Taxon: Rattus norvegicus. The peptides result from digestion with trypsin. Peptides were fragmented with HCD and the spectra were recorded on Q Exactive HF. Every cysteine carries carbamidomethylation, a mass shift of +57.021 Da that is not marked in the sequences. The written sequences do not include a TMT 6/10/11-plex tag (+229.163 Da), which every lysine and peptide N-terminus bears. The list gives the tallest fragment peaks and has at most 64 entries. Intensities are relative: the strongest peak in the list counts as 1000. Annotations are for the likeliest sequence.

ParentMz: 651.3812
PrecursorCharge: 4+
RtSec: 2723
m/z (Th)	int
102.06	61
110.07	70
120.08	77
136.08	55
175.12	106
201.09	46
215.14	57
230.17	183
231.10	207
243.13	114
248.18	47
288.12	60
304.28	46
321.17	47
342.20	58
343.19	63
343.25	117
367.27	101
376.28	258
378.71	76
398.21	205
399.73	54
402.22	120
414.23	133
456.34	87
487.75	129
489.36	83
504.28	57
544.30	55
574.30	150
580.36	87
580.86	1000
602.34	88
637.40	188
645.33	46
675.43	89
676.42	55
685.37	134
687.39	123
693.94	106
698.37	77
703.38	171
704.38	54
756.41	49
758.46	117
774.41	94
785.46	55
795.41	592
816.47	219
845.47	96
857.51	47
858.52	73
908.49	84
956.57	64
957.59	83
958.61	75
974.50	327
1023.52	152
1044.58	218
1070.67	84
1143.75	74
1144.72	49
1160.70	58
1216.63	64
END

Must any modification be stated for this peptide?
Modifications to report: none.

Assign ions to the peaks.
102.06 is immonium E | 230.17 is tag ion | 288.12 is int(SAE) | 367.27 is y2(2+) | 376.28 is y1 | 574.30 is b3 | 580.86 is y6(2+) | 637.40 is y7(2+) | 687.39 is b4 | 693.94 is y8(2+) | 756.41 is b5-H2O | 758.46 is y9(2+) | 974.50 is b7 | 1160.70 is y6 | 1216.63 is b9

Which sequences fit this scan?
1) ESQISAEIELLPTNDKK	near certain, 99%

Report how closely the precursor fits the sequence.
The computed m/z is 651.3781; the error is therefore +4.7 ppm.

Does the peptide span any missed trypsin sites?
Uncut after K16; total 1.